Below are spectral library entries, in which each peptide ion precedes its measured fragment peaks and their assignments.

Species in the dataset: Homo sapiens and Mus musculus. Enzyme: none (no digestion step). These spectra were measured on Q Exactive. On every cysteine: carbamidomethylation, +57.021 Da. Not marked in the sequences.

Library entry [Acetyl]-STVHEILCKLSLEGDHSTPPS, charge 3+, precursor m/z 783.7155
102.055 [3] (a1+)
110.071 [18] (immonium H)
116.071 [2]
120.081 [9]
126.055 [3]
129.102 [14]
133.043 [3] (immonium C(cam))
136.076 [7]
159.091 [5]
173.128 [2]
178.052 [2]
195.112 [4] (int(PP))
199.107 [2] (int(TP))
203.102 [27] (y2+)
213.087 [5] (b2-H2O+)
229.155 [4]
231.096 [2] (b2+)
267.108 [2] (int(HE))
289.132 [2] (int(CK))
300.155 [100] (y3+)
467.223 [9] (b4+)
596.263 [15] (b5+)
644.318 [2]
660.830 [2]
703.367 [3]
709.349 [17] (b6+)
710.678 [2]
734.367 [2]
766.485 [2]
822.431 [11] (b7+)
860.912 [3]
862.927 [2] (b15++)
876.449 [2]
922.431 [3]
933.462 [2]
965.954 [3]
982.462 [5] (b8+)
999.489 [3]
1003.982 [3]
1007.480 [2]
1010.992 [3]
1011.481 [2]
1026.759 [2]
1110.552 [3] (b9+)
1126.491 [4] (y11+)
1205.632 [4] (b10-H2O+)
1223.640 [10] (b10+)
1310.677 [4] (b11+)
1338.750 [3]
1833.904 [6] (a16+)
1861.907 [12] (b16+)
1930.922 [8] (b17-H2O+)
1948.924 [16] (b17+)
1986.969 [5]
1987.953 [8]
2004.984 [8]
2005.962 [5]
2013.952 [11]
2022.987 [5]
2031.966 [55] (b18-H2O+)
2049.985 [46] (b18+)
2102.010 [11] (y19-NH3+)
2313.091 [4]
2818.284 [10]
Estimated confidence: 99%